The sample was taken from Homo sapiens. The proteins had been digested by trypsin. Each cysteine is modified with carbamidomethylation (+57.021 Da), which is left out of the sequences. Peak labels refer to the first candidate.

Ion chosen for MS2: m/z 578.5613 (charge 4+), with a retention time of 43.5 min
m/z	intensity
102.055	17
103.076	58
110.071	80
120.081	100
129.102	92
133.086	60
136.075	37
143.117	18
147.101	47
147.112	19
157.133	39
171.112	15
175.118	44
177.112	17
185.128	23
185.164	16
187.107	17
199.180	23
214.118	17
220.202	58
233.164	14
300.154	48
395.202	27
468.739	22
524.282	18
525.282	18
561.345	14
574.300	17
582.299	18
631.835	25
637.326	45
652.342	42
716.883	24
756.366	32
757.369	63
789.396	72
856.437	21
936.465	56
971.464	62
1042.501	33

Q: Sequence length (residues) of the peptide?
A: Number of residues: 19.

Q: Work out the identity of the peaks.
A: 102.055 = Imm-E | 110.071 = Imm-H | 120.081 = Imm-F | 136.075 = Imm-Y | 143.117 = internal GI-CO | 171.112 = internal GI | 175.118 = y1 | 177.112 = b3-H2O(2+) | 187.107 = internal SV | 214.118 = internal VN | 300.154 = internal LEG | 395.202 = y6(2+) | 468.739 = b8(2+) | 524.282 = y4 | 525.282 = b9(2+) | 574.300 = parent-NH3(4+) | 582.299 = y9(2+) | 631.835 = b11(2+) | 637.326 = b5 | 652.342 = y5 | 716.883 = y12(2+) | 789.396 = y6 | 936.465 = b8

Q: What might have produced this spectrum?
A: KLEEHLEGIVNIFHQYSVR
Confidence: almost certain, 99%
Not ruled out: none in contention

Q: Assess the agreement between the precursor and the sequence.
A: The calculated value is m/z 578.5603, and the resulting error is +1.7 ppm.